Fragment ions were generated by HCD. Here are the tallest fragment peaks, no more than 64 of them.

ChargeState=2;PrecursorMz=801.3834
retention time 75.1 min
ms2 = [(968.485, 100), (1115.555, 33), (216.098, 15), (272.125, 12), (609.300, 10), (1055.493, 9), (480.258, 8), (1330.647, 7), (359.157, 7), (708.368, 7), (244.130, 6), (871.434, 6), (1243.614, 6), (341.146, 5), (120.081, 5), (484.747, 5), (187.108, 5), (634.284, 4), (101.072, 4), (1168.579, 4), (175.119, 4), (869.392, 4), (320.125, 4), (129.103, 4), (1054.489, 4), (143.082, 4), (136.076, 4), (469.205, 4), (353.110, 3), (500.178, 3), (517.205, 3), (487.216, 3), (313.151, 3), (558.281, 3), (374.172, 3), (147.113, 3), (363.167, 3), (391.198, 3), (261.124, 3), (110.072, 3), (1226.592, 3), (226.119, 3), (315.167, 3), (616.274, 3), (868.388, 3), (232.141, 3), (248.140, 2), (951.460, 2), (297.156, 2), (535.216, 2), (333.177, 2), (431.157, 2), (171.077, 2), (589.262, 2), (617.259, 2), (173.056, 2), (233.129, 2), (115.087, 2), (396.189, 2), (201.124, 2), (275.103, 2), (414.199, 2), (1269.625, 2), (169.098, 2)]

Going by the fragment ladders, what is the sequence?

A precursor at m/z 801.3834 with charge 2+ means a neutral mass of 1600.752 Da.

y series | from C-terminus | start H2O + H+ (19.018):
y1 175.119: +156.101 = R
y2 232.141: +57.022 = G
y4 480.258: +248.117 = a gap that may be F + T (this step gives no order)
y5 609.300: +129.042 = E
y6 708.368: +99.068 = V
y7 871.434: +163.066 = Y
y8 968.485: +97.051 = P
y9 1115.555: +147.070 = F
y10 1243.614: +128.059 = Q
y11 1330.647: +87.033 = S
Beyond the last y ion, up to the whole peptide (MH+): 271.11 = a gap that may be D + R (this step gives no order)

Take a proton (1.007) as the start and read the b series from the N-terminus:
b2 173.056: +172.049 = a gap that may be D + G (this step gives no order)
b3 272.125: +99.069 = V
b4 359.157: +87.032 = S
b5 487.216: +128.059 = Q
b6 634.284: +147.068 = F

What the steps support is [172.049 Da]VSQFPYVE[248.117 Da]GR; they leave the rest open.

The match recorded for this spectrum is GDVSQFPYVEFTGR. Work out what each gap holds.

Gap 172.049 -> GD (172.048)
Gap 248.117 -> FT (248.116)
The whole peptide comes to 1600.752 Da, against 1600.752 measured.

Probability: 99%
Interpreted peaks:
Imm-Q	101.072
Imm-F	120.081
Imm-Y	136.076
VS-H2O internal	169.098
b2+	173.056
y1+	175.119
VS internal	187.108
SQ internal	216.098
y2+	232.141
PY-CO internal	233.129
a3+	244.130
PY internal	261.124
b3+	272.125
VSQ-H2O internal	297.156
VSQ internal	315.167
b4-H2O+	341.146
b4+	359.157
SQF internal	363.167
b5-H2O+	469.205
y4+	480.258
y8++	484.747
b5+	487.216
y9++	558.281
y5+	609.300
b6-H2O+	616.274
b6-NH3+	617.259
b6+	634.284
y6+	708.368
y7+	871.434
y8-NH3+	951.460
y8+	968.485
y9+	1115.555
y10-NH3+	1226.592
y10+	1243.614
y11+	1330.647